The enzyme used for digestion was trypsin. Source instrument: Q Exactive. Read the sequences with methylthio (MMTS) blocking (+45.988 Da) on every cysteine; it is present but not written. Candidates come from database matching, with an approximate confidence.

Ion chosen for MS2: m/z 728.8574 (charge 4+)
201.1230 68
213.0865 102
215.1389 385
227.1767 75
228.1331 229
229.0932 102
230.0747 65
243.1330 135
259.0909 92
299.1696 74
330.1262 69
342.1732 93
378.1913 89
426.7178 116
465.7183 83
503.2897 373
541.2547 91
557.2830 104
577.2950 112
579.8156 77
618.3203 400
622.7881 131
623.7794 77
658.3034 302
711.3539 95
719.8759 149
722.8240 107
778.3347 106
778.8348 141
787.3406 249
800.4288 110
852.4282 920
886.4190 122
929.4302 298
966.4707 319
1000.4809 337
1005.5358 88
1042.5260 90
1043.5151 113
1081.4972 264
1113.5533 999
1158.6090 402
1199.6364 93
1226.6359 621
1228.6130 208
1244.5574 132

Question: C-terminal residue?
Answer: Arginine (R).

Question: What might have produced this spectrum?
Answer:
1) LNASEREELALIEEAYDNPHDTLNR (99%)

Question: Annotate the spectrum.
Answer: 503.2897 y4; 618.3203 y5; 378.1913 y6^2+; 852.4282 y7; 426.7178 y7^2+; 966.4707 y8; 1081.4972 y9; 541.2547 y9^2+; 1244.5574 y10; 622.7881 y10^2+; 658.3034 y11^2+; 722.8240 y12^2+; 787.3406 y13^2+; 228.1331 b2; 299.1696 b3; 929.4302 b8; 1042.5260 b9; 1113.5533 b10; 557.2830 b10^2+; 1226.6359 b11; 778.3347 y13-18^2+; 778.8348 y13-17^2+; 215.1389 TL internal; 227.1767 LI internal; 230.0747 DN internal; 243.1330 EL internal; 259.0909 EE internal; 330.1262 EEA internal

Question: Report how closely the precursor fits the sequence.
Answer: Theoretical m/z = 728.8560, thus error = +2.0 ppm.

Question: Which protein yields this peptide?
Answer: Pre-mRNA-splicing factor 8 (PRP8, P33334), residues 929 to 953.

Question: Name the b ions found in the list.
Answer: b2, b3, b8, b9, b10 and b11.

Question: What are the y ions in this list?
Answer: y4, y5, y6, y7, y8, y9, y10, y11, y12 and y13.